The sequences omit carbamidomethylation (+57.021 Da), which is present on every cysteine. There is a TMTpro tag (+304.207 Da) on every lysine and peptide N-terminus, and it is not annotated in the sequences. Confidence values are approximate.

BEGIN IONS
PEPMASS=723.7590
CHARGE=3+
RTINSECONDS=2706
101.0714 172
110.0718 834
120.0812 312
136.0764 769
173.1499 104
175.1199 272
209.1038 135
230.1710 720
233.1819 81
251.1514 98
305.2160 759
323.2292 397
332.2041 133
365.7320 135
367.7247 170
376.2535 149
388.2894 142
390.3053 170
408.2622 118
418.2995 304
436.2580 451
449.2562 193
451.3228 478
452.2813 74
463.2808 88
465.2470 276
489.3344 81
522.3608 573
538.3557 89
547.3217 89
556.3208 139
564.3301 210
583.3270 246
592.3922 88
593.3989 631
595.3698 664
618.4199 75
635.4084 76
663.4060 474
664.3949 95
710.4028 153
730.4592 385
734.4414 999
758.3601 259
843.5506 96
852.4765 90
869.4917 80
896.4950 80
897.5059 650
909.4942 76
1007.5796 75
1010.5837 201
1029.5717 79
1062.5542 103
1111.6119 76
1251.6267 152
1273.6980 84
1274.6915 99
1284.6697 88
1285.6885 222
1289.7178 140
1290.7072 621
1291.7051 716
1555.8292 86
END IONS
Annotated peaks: y1 +K 451.3228 | y2 +A 522.3608 | y3 +A 593.3989 | y4 +H 730.4592 | y4^2 365.7320 | y5 +L 843.5506 | b1 +A 376.2535 | b2 +S 463.2808 | b3 +T 564.3301 | b4 +V 663.4060 | b5 +A 734.4414 | b6 +Y 897.5059 | b7 +L 1010.5837 | a4 635.4084 | HA internal 209.1038 | LH internal 251.1514 | Imm-Q 101.0714 | Imm-H 110.0718 | Imm-Y 136.0764 | whole tag 305.2160
Best candidate: ASTVAYLTSQLHAAK (prob. 0.99)
Modifications: only the fixed ones
Elemental formula: C85[13C]14H163N21[15N]4O28
Mass error: +4.7 ppm
Share of listed intensity explained: 47%
Bond coverage: 12 of 14
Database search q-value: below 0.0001
Source protein: Coiled-coil domain-containing protein 92 (Ccdc92, Q8VDN4)
Protein's organism: Mus musculus
Order taken from the database: T8-Q10

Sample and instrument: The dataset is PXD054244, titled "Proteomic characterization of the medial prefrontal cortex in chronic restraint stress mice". This sample is of Mus musculus origin. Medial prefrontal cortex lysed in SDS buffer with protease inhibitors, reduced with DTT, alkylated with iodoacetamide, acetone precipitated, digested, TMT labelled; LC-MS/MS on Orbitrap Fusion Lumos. Sample details: material: medial prefrontal cortex. Enzymatic digestion was performed using trypsin. Acquisition instrument: Orbitrap Fusion Lumos.